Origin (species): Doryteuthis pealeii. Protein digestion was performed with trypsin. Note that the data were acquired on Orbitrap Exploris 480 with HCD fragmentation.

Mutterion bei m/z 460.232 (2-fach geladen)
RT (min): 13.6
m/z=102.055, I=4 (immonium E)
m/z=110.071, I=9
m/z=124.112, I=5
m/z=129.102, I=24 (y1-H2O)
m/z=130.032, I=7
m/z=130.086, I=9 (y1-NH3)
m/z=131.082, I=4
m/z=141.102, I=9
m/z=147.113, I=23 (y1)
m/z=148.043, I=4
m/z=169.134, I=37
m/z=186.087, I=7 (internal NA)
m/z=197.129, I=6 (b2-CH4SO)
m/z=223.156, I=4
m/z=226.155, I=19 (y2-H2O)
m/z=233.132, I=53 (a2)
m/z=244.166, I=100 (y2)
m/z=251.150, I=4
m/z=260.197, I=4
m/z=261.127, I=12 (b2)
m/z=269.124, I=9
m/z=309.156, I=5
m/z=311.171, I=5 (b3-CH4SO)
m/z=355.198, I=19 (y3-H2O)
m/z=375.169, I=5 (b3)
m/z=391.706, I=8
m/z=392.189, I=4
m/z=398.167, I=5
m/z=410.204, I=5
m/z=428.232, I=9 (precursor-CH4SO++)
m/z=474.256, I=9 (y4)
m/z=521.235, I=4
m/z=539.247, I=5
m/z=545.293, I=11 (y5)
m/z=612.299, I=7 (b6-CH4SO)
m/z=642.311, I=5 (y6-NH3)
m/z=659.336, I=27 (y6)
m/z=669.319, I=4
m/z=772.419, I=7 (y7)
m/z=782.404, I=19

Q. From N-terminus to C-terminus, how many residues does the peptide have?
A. Residue count: 8.

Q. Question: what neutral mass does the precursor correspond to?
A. A neutral mass of 918.449 Da follows from (m/z − 1.00728) × 2.

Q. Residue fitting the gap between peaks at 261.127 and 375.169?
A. The separation is 114.042, consistent with asparagine (N) at residue mass 114.043.

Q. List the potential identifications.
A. M[+15.9949]LNATEPK
Certainty: very strong

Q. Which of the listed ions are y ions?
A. y1, y2, y4, y5, y6 and y7.

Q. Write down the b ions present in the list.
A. b2 and b3.